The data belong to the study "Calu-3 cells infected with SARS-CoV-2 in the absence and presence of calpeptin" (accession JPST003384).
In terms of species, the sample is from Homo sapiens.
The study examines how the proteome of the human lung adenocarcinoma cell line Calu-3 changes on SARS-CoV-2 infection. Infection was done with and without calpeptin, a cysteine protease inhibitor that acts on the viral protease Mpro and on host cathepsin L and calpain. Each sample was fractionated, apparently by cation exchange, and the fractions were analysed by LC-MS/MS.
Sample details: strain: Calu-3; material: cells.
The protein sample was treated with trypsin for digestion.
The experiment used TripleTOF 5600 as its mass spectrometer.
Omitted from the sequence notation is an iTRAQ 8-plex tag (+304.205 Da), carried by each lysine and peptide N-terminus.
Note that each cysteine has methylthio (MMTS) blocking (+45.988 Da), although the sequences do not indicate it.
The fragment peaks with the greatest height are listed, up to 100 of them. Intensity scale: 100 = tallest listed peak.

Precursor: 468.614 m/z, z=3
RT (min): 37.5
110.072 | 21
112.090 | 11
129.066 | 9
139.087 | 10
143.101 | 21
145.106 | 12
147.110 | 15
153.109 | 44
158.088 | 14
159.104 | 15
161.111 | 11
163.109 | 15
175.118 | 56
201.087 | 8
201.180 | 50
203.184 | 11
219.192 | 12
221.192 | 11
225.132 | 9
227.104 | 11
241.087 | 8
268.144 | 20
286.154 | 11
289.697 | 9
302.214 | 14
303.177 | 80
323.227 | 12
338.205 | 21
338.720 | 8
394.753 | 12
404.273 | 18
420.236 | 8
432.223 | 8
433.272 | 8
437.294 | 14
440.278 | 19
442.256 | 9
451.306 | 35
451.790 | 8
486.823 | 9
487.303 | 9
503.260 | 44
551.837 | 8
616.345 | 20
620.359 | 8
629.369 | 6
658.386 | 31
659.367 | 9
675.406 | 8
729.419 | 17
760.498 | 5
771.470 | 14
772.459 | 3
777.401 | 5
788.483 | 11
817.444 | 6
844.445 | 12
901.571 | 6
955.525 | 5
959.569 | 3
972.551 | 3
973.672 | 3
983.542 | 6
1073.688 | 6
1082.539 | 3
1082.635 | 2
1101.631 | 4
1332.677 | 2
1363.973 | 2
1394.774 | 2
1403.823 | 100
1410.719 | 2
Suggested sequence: VRDLLAEQR
Confidence: 99%
Competing matches: none close
Modified residues: only the fixed ones | Monoisotopic mass: 1402.8199 Da | Neutral mass: 1402.820 Da
Assignments: 1403.823 is prec, 303.177 is y2, 175.118 is y1, 503.260 is y4, 658.386 is b3-NH3, 338.205 is b3²⁺, 616.345 is y5, 404.273 is b1, 729.419 is y6, 771.470 is b4-NH3, 844.445 is y7, 394.753 is b4²⁺, 286.154 is y2-NH3, 788.483 is b4, 432.223 is y3, 675.406 is b3, 901.571 is b5, 983.542 is y8-NH3, 760.498 is a4, 1101.631 is b7